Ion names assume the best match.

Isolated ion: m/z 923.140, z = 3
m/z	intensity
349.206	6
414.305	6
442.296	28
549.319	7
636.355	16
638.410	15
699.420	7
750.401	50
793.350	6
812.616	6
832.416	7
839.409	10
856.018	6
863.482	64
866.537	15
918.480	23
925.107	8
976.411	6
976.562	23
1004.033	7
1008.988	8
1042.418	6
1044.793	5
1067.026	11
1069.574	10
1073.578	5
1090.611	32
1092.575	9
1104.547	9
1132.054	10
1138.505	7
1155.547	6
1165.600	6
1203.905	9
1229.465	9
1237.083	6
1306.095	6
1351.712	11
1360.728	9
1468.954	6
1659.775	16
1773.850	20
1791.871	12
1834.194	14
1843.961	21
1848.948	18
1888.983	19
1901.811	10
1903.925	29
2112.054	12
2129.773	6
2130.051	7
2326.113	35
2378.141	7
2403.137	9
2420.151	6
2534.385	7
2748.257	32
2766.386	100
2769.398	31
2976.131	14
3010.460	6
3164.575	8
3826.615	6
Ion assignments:
y8 863.482
y7 750.401
y21 2326.113
y10 1090.611
b4 442.296
y9 976.562
b16-H2O 1773.850
b15-H2O 1659.775
y6 636.355
b8 866.537
b16 1791.871
b15^2+ 839.409
y5 549.319
a4 414.305
y3 349.206
y10-NH3 1073.578
Call: KISIPVDISDSDM[+15.9949]M[+15.9949]LNIINSSITTK - 90%
Intensity explained: 37%
Cleavages seen: 9 of 24
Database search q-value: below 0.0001
Protein: T-complex protein 1 subunit gamma (CCT3, P49368)
Position in protein: 139-163

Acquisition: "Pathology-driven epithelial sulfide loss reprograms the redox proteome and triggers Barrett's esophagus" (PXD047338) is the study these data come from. organism=Homo sapiens. Experimental condition: material: esophageal biopsy. Digestion: trypsin. The measurements were made on timsTOF Pro 2.